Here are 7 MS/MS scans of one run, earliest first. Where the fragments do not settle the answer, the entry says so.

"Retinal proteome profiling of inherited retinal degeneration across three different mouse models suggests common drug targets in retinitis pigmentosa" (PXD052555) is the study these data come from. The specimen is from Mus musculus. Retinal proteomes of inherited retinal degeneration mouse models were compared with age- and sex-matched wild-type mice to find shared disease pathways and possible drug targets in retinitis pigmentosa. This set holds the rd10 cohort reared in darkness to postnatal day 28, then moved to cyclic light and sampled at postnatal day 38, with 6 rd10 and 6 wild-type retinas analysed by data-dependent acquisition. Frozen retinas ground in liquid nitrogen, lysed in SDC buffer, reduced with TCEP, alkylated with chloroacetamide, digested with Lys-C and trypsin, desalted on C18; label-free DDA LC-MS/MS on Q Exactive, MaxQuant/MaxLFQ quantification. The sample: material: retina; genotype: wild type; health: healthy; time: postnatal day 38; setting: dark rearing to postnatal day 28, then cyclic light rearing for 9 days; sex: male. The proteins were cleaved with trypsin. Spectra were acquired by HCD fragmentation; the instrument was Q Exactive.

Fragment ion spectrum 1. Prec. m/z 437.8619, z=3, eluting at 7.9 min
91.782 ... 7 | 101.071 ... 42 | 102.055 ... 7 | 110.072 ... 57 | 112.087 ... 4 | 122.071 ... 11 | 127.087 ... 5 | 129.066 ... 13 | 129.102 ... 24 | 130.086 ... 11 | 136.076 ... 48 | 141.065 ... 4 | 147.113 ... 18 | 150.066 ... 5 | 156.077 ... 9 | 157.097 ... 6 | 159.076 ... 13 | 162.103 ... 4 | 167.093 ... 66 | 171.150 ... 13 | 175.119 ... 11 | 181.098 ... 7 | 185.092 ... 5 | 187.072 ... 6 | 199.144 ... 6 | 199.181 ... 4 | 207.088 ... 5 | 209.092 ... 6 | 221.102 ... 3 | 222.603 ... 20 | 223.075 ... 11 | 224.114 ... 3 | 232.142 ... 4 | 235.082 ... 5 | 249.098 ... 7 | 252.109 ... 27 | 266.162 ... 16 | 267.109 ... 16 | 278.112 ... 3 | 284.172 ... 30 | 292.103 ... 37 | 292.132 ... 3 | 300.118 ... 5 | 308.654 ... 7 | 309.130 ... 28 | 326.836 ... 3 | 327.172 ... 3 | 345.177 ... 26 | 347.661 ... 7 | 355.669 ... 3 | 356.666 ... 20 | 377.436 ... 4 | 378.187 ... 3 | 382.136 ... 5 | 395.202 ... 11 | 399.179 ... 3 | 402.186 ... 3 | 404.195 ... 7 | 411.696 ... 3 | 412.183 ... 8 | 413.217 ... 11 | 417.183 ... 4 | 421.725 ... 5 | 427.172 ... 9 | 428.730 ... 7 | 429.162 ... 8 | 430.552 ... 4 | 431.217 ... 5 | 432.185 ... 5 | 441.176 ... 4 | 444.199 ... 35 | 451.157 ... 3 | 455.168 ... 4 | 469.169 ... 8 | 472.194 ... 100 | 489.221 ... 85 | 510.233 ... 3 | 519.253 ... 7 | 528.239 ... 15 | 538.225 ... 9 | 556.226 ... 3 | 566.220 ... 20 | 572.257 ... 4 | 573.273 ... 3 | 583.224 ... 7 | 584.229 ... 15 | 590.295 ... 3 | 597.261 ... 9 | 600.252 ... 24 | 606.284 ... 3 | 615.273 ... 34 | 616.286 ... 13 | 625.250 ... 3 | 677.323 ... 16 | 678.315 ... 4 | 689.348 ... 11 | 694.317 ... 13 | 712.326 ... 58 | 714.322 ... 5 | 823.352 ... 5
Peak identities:
m/z 147.11: y1
m/z 284.17: y2
m/z 413.22: y3
m/z 528.24: y4
m/z 615.27: y5
m/z 712.33: y6
m/z 356.67: y6²⁺
m/z 252.11: b2
m/z 309.13: b3
m/z 472.19: b4
m/z 600.25: b5
m/z 129.10: y1-H2O
m/z 130.09: y1-NH3
m/z 266.16: y2-H2O
m/z 395.20: y3-H2O
m/z 510.23: y4-H2O
m/z 597.26: y5-H2O
m/z 694.32: y6-H2O
m/z 347.66: y6-H2O²⁺
m/z 823.35: y7-NH3
m/z 412.18: y7-NH3²⁺
m/z 583.22: b5-NH3
m/z 441.18: b8-H2O²⁺
m/z 167.09: a1
m/z 224.11: a2
m/z 444.20: a4
m/z 572.26: a5
m/z 432.19: p-NH3³⁺
m/z 157.10: int. PS-CO
m/z 185.09: int. PS
m/z 249.10: int. EH-H2O
m/z 267.11: int. EH
m/z 278.11: int. GGY
m/z 300.12: int. PSD
m/z 382.14: int. DEH
m/z 429.16: int. PSDE
m/z 469.17: int. SDEH
m/z 566.22: int. PSDEH
m/z 101.07: imm(Q)
m/z 102.06: imm(E)
m/z 110.07: imm(H)
m/z 136.08: imm(Y)
Peptide call: [Carbamidomethyl]-HGGYQPSDEHK
Est. probability: 0.60
Runners-up: H[Carbamidomethyl]GGYQPSDEHK (0.15)
Observed mass: 1310.564 Da

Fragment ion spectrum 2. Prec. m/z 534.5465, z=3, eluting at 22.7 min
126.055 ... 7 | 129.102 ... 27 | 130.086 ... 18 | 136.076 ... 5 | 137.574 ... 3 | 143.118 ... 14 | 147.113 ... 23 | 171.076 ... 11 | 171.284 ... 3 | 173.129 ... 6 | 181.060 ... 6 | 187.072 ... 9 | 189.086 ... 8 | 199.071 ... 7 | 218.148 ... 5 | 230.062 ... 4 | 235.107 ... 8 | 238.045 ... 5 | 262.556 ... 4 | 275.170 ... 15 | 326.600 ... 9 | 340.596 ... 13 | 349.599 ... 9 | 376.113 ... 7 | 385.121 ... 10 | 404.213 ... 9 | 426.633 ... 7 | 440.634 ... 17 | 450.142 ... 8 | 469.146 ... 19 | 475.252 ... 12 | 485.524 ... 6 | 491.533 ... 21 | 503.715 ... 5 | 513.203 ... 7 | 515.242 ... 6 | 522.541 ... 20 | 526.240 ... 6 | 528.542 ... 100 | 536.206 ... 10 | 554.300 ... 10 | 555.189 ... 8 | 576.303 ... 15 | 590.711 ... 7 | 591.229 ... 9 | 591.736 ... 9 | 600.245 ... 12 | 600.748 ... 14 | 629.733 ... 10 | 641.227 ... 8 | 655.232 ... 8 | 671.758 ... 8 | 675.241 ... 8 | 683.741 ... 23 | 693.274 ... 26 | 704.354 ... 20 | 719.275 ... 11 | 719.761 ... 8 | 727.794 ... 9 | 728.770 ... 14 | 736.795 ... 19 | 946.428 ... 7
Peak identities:
m/z 147.11: y1
m/z 218.15: y2
m/z 275.17: y3
m/z 404.21: y4
m/z 475.25: y5
m/z 576.30: y6
m/z 704.35: y8
m/z 536.21: y11²⁺
m/z 600.25: y13²⁺
m/z 693.27: y15²⁺
m/z 736.80: y16²⁺
m/z 491.53: y16³⁺
m/z 129.10: y1-H2O
m/z 130.09: y1-NH3
m/z 591.74: y13-NH3²⁺
m/z 727.79: y16-H2O²⁺
m/z 199.07: b2-H2O
m/z 513.20: b6-H2O
m/z 189.09: a2
m/z 528.54: p-H2O³⁺
m/z 187.07: int. GE
m/z 600.75: y13²⁺+i
Peptide call: ESGEGAEAEGATAEGAK with a calcium ion in place of two protons (+37.947 Da) (unlocalised)
Est. probability: 0.90
Runners-up: none
Protein: Myristoylated alanine-rich C-kinase substrate (Marcks, P26645); Protein's organism: Mus musculus; Observed mass: 1600.618 Da

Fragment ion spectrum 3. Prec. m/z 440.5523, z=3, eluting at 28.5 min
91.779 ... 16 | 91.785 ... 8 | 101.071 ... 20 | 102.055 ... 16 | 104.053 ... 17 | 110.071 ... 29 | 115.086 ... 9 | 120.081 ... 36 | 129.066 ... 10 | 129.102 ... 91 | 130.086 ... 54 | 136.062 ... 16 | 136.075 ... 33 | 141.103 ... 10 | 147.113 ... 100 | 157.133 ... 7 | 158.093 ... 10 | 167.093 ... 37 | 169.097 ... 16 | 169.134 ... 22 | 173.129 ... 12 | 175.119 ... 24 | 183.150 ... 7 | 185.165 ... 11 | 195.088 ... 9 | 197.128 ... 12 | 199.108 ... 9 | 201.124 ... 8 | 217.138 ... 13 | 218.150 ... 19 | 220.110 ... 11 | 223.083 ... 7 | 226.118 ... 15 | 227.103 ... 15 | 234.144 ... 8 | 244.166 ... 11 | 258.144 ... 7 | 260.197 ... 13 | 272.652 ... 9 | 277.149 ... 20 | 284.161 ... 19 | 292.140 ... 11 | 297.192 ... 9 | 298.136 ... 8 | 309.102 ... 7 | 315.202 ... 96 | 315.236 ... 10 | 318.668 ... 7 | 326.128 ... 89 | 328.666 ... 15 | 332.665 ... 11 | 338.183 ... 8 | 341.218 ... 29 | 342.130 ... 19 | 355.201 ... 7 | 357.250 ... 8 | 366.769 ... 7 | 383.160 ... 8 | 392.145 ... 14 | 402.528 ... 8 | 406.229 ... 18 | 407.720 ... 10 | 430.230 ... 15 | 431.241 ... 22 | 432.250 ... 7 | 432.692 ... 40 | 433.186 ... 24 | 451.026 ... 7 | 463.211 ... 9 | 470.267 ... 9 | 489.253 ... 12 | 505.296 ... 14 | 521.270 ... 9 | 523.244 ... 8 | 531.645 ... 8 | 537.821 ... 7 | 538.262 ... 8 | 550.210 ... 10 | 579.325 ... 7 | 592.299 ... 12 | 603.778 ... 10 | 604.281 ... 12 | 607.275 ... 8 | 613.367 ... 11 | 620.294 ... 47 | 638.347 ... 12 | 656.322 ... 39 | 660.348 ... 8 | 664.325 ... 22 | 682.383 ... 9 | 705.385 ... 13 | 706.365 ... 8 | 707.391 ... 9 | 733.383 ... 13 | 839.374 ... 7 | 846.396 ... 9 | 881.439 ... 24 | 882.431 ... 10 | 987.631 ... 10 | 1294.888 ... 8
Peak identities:
m/z 147.11: y1
m/z 218.15: y2
m/z 315.20: y3
m/z 430.23: y4
m/z 656.32: y6
m/z 328.67: y6²⁺
m/z 881.44: y8
m/z 538.26: y9²⁺
m/z 603.78: y10²⁺
m/z 220.11: b3²⁺
m/z 664.33: b5
m/z 332.67: b5²⁺
m/z 129.10: y1-H2O
m/z 130.09: y1-NH3
m/z 201.12: y2-NH3
m/z 297.19: y3-H2O
m/z 217.14: a2
m/z 342.13: int. PED
m/z 101.07: imm(Q)
m/z 102.06: imm(E)
m/z 104.05: imm(M)
m/z 110.07: imm(H)
m/z 604.28: y10²⁺+i
Peptide call: LMH[Carbamidomethyl]PQPEDPAK
Est. probability: 0.70
Runners-up: none
Observed mass: 1318.635 Da

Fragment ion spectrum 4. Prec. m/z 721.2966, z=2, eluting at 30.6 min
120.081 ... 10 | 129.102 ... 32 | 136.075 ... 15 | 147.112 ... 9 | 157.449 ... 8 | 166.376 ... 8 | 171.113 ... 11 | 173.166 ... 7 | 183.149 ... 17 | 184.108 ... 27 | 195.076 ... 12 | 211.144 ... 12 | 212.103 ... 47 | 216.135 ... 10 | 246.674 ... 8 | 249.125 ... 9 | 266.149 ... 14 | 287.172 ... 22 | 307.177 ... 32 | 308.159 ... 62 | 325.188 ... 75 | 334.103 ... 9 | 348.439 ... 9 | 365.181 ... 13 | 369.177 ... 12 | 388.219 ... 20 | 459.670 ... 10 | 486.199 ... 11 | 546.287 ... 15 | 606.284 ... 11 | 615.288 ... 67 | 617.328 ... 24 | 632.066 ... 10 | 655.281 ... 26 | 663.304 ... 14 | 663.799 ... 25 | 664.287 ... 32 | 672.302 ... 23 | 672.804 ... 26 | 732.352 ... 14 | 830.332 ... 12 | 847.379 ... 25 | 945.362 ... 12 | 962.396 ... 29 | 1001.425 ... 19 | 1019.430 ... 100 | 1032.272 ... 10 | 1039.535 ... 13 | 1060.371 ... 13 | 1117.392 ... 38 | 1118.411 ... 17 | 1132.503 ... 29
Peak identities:
m/z 147.11: y1
m/z 486.20: y4
m/z 830.33: y8
m/z 945.36: y9
m/z 1060.37: y10
m/z 1117.39: y11
m/z 664.29: y13²⁺
m/z 212.10: b2
m/z 325.19: b3
m/z 129.10: y1-H2O
m/z 216.14: y2-H3PO4
m/z 287.17: y3-H3PO4
m/z 388.22: y4-H3PO4
m/z 546.29: y6-H3PO4
m/z 617.33: y7-H3PO4
m/z 732.35: y8-H3PO4
m/z 847.38: y9-H3PO4
m/z 962.40: y10-H3PO4
m/z 1019.43: y11-H3PO4
m/z 1132.50: y12-H3PO4
m/z 615.29: y13-H3PO4²⁺
m/z 655.28: y13-H2O²⁺
m/z 195.08: b2-NH3
m/z 307.18: b3-H2O
m/z 308.16: b3-NH3
m/z 365.18: b4-NH3
m/z 184.11: a2
m/z 672.30: p-H3PO4²⁺
m/z 171.11: int. LG
m/z 183.15: int. PL-CO
m/z 211.14: int. PL
m/z 672.80: p-H3PO4²⁺+i
Peptide call: NPLGDDDASATAS[Phospho]K
Est. probability: 0.95
Runners-up: NPLGDDDASAT[Phospho]ASK (0.05)
Mods: phosphorylation on S13; Formula: C54H89N16O28P; Error: +1.2 ppm; Bonds covered: 8 of 13; Protein: Rhodopsin (Rho, P15409); Protein's organism: Mus musculus; Observed mass: 1440.579 Da

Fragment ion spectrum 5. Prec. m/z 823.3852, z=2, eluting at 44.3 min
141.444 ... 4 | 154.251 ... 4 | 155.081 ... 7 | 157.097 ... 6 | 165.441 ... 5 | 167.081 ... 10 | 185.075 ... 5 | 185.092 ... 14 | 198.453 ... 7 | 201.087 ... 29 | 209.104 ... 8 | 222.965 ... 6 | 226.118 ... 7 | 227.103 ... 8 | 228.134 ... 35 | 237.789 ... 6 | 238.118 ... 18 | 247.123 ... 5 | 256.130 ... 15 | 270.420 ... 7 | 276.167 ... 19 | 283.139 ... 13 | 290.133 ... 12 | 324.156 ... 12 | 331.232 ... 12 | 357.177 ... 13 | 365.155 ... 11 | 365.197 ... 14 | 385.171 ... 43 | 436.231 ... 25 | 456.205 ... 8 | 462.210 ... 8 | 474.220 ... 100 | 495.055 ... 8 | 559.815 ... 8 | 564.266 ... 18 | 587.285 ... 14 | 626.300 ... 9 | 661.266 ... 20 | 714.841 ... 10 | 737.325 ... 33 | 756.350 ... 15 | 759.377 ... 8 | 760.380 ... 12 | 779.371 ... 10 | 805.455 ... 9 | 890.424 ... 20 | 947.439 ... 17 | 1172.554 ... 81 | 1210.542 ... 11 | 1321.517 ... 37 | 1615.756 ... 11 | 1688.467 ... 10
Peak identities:
m/z 290.13: y3
m/z 474.22: y5
m/z 756.35: y8
m/z 1210.54: y12
m/z 228.13: b2
m/z 365.20: b3
m/z 436.23: b4
m/z 759.38: b7
m/z 890.42: b8
m/z 947.44: b9
m/z 1172.55: b11
m/z 201.09: y2-H2O
m/z 456.21: y5-H2O
m/z 626.30: b12-H2O²⁺
m/z 155.08: int. GP
m/z 157.10: int. PS-CO
m/z 167.08: int. PS-H2O
m/z 185.09: int. PS
m/z 209.10: int. HA
m/z 226.12: int. PQ
m/z 227.10: int. PE
m/z 238.12: int. PSA-H2O
m/z 256.13: int. PSA
m/z 283.14: int. GPQ
m/z 324.16: int. PPE
m/z 385.17: int. PSAE
Peptide call: VQHAPPEMGPQPSAEA
Est. probability: 0.99
Runners-up: none
Mods: none; Formula: C70H108N20O24S; Error: -0.5 ppm; Bonds covered: 8 of 15; Protein: S-arrestin (Sag, P20443); Protein's organism: Mus musculus; Observed mass: 1644.756 Da

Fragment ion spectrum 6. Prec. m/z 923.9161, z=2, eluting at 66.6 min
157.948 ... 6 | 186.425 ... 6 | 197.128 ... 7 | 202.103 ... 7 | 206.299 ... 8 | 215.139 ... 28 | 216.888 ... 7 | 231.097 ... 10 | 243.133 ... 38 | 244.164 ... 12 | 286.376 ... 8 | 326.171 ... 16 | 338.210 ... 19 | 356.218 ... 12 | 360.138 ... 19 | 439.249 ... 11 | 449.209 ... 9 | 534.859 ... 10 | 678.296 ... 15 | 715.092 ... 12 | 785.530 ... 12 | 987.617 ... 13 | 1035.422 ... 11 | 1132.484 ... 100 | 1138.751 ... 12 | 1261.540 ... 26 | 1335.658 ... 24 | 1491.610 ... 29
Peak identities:
m/z 244.16: y2
m/z 1035.42: y9
m/z 1132.48: y10
m/z 1261.54: y11
m/z 1491.61: y13
m/z 243.13: b2
m/z 356.22: b3
m/z 338.21: b3-H2O
m/z 439.25: b4-H2O
m/z 215.14: a2
m/z 231.10: int. TE
m/z 360.14: int. TEE
Peptide call: EIITEEPSEEEADMPK
Est. probability: 0.90
Runners-up: none
Mods: none; Formula: C77H123N17O33S; Error: -0.7 ppm; Bonds covered: 6 of 15; Protein: Nucleolar RNA helicase 2 (Ddx21, Q9JIK5); Protein's organism: Mus musculus; Observed mass: 1845.818 Da

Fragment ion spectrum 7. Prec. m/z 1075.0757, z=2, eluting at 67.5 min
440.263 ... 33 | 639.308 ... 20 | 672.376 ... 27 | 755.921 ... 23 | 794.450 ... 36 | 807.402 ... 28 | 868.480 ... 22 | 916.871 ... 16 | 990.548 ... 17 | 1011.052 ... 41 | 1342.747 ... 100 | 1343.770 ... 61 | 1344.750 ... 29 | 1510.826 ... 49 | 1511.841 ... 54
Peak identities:
m/z 440.26: y4
m/z 794.45: y8
m/z 1342.75: y14
m/z 1510.83: y16
m/z 755.92: y16²⁺
m/z 868.48: y19²⁺
m/z 1011.05: y22²⁺
m/z 639.31: b8
m/z 807.40: b10
m/z 1511.84: y16+i
Peptide call: GAPSTGPAPAPGPTPVPASVPRPA
Est. probability: 0.90
Runners-up: none
Mods: none; Formula: C96H153N27O29; Error: +1.9 ppm; Bonds covered: 6 of 23; Observed mass: 2148.137 Da